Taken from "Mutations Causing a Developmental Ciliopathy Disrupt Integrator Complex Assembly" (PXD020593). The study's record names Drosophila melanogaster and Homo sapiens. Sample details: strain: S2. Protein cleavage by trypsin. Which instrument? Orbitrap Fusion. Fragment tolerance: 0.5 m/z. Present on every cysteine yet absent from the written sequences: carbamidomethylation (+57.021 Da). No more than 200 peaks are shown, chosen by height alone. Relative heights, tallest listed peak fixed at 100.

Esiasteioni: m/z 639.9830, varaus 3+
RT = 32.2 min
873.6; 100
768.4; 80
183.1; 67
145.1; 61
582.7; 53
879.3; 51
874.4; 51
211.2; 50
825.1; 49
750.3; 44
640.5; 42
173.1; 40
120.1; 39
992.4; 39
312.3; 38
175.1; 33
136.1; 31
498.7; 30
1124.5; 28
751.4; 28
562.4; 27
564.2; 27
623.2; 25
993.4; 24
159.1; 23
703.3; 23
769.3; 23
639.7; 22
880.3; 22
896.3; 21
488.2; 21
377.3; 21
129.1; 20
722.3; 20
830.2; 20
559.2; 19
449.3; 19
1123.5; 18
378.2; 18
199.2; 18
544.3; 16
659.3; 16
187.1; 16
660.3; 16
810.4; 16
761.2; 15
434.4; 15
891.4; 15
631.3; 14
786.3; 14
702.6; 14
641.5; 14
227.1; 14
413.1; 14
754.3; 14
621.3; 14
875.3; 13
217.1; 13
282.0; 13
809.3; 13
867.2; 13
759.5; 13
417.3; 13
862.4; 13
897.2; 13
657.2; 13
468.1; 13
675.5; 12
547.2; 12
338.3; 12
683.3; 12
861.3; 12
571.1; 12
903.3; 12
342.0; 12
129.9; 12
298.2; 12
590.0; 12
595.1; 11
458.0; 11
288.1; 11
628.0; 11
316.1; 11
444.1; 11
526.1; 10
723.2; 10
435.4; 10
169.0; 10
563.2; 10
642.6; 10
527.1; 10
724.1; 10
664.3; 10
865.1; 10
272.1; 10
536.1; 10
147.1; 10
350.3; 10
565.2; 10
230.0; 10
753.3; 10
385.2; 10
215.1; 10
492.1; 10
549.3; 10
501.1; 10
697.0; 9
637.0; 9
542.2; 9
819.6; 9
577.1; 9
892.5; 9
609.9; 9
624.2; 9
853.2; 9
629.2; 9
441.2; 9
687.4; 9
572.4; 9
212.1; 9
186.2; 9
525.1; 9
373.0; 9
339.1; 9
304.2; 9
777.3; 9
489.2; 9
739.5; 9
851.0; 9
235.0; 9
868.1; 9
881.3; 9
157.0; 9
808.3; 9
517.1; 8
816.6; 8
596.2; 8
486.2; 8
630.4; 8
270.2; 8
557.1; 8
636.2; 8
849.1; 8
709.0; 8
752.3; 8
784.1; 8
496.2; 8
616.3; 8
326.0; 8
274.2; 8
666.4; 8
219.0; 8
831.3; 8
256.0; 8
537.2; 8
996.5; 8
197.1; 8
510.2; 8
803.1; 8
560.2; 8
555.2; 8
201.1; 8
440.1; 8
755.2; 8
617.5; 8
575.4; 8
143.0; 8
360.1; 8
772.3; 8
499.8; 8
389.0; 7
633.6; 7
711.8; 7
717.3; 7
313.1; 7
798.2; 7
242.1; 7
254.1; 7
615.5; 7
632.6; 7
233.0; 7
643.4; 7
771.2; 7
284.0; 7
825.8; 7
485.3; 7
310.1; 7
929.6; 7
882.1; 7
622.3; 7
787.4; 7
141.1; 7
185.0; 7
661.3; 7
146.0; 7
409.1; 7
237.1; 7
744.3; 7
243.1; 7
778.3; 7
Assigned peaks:
873.6  y14^2
768.4  y12^2
145.1  a2
582.7  y14^3
879.3  y6
825.1  y13^2
750.3  y5
173.1  b2
120.1  Imm-F
992.4  y7
175.1  y1
562.4  y8^2
564.2  y4
993.4  y7 M+1
159.1  Imm-W
880.3  y6 M+1
1123.5  y8
659.3  y10^2
417.3  y3
862.4  y6-NH3
547.2  y4-NH3
565.2  y4 M+1
304.2  y2
157.0  y1-H2O
242.1  a3
Peptide call: TAPLMSGHMIEWFLER (confident, 99%)
Formula: C87H132N22O23S2
Error: -0.3 ppm
Backbone bonds with an ion: 12 of 15
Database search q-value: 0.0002
Order taken from the database: T1-A2, M5-S6, G7-H8